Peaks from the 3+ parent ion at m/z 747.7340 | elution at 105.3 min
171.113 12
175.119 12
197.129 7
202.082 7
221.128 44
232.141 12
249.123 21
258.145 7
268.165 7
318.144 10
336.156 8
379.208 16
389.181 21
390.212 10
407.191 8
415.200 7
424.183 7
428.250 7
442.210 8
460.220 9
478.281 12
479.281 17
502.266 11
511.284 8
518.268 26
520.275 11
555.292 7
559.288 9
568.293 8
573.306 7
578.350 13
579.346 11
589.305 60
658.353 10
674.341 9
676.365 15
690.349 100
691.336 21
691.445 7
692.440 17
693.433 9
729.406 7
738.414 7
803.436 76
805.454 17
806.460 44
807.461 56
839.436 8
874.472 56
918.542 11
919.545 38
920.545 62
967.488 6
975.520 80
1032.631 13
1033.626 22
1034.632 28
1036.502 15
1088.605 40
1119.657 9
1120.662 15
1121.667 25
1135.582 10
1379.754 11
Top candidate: TFSALGVYGASVITAITAQNTR (near certain)
Elemental formula: C99H161N27O32; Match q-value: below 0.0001; Protein match: hydroxymethylpyrimidine kinase (Pden_0042, A1AY15); Protein positions: 39-60; Order not shown by the fragments: T1-F2, G6-V7, G9-A10, S11-V12, N20-T21
Interpreted peaks:
171.113 12 int LG
175.119 12 y1
197.129 7 none
202.082 7 none
221.128 44 a2
232.141 12 none
249.123 21 b2
258.145 7 int ASV
268.165 7 none
318.144 10 b3-H2O
336.156 8 b3
379.208 16 none
389.181 21 b4-H2O
390.212 10 y3
407.191 8 b4
415.200 7 none
424.183 7 none
428.250 7 none
442.210 8 none
460.220 9 none
478.281 12 none
479.281 17 none
502.266 11 b5-H2O
511.284 8 none
518.268 26 y4
520.275 11 b5
555.292 7 none
559.288 9 b6-H2O
568.293 8 none
573.306 7 none
578.350 13 none
579.346 11 none
589.305 60 y5
658.353 10 b7-H2O
674.341 9 none
676.365 15 b7
690.349 100 y6
691.336 21 none
691.445 7 none
692.440 17 none
693.433 9 none
729.406 7 none
738.414 7 none
803.436 76 y7
805.454 17 none
806.460 44 none
807.461 56 none
839.436 8 b8
874.472 56 y8
918.542 11 none
919.545 38 none
920.545 62 none
967.488 6 b10
975.520 80 y9
1032.631 13 none
1033.626 22 none
1034.632 28 none
1036.502 15 b11-H2O
1088.605 40 y10
1119.657 9 none
1120.662 15 none
1121.667 25 none
1135.582 10 b12-H2O
1379.754 11 none

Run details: The sample originates from Paracoccus denitrificans SD1. Recorded for this sample: material: cells. Peptides were produced with trypsin as the protease. Spectra were recorded on Orbitrap Exploris 480 using HCD fragmentation.